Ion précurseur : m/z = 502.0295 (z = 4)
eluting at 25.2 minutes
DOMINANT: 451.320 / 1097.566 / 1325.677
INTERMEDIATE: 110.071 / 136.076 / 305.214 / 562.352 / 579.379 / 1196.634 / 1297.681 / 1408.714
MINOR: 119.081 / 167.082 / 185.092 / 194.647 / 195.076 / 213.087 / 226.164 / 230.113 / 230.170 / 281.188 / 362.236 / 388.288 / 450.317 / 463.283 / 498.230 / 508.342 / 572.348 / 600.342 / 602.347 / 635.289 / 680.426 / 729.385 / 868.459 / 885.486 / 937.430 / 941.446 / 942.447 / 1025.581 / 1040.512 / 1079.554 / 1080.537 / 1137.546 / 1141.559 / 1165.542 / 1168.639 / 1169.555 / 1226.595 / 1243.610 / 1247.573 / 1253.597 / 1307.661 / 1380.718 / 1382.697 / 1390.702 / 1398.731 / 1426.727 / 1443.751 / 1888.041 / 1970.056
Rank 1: (+304.21)-GTHERPDVETQK(+304.21) (0.99)
Molecular formula: C73[13C]14H143N21[15N]4O28
Theoretical neutral mass: 2004.0885 Da
Precursor error: +0.2 ppm
Matched intensity: 80%
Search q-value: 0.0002
Neutral mass: 2004.089 Da
Order not fixed by the main ion series: P6-D7
Marked peaks:
ion	m/z
imm. H	110.07
internal PD-CO	185.09
internal PD	213.09
y1(2+)	226.16
internal TQ	230.11
tag ion	305.21
b1	362.24
y1	451.32
b2	463.28
internal ERPD	498.23
y2-NH3	562.35
a3	572.35
y2	579.38
b3	600.34
y3	680.43
b4	729.39
b5-NH3	868.46
b5	885.49
b7-H2O	1079.55
b7-NH3	1080.54
b7	1097.57
a8	1168.64
b8	1196.63
a9	1297.68
b9-H2O	1307.66
b9	1325.68
a10	1398.73
b10-H2O	1408.71
b10	1426.73

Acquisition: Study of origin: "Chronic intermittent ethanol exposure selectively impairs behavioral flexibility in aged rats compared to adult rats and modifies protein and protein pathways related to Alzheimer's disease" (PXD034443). The sample is from Rattus norvegicus. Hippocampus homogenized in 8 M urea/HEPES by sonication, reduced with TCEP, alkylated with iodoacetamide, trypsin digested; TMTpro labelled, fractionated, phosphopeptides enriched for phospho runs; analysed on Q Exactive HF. Sample details: material: hippocampus; time: young adult (8 weeks old at start); tmt mix: ethanol gavage and water gavage rats; fraction: 16. Proteins were digested with trypsin. MS used: Q Exactive HF.